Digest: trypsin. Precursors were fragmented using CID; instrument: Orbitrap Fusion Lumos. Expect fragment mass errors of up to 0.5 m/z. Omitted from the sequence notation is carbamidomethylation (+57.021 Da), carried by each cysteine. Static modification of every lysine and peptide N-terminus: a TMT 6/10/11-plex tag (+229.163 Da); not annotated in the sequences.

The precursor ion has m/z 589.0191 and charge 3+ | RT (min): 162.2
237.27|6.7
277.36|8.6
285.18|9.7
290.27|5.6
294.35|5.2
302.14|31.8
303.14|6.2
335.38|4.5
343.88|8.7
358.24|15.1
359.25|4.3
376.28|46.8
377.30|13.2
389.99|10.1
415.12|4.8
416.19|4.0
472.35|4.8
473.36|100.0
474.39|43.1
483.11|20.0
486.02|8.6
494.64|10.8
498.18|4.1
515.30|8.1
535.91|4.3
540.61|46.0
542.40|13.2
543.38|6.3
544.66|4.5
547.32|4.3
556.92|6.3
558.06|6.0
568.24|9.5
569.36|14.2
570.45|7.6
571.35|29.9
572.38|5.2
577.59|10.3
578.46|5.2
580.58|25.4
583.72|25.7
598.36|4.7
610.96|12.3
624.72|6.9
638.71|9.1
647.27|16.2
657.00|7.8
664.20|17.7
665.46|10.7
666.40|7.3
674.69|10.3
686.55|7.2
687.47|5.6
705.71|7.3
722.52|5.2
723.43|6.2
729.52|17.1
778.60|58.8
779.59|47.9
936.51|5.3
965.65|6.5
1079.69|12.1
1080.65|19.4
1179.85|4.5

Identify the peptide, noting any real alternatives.
QPPLIWDVNPK, 0.99

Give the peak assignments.
y1: 376.28
y2: 473.36
y2^2: 237.27
y3^2: 294.35
y4^2: 343.88
y6^2: 494.64
b1: 358.24
b4: 665.46
b5: 778.60
b5^2: 389.99
b6^2: 483.11
b7: 1079.69
b7^2: 540.61
y3-H2O: 569.36
y8-H2O^2: 598.36
y1 M+1: 377.30
y2 M+1: 474.39

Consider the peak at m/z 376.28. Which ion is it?
The identity of the m/z 376.28 peak is y1: the last residue (K), charge 1+.

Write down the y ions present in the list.
y1, y2, y3, y4 and y6.

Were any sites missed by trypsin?
None were missed.

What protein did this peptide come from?
CMP-N-acetylneuraminate-beta-galactosamide-alpha-2,3-sialyltransferase 4 (ST3GAL4, Q11206), residues 217 to 227.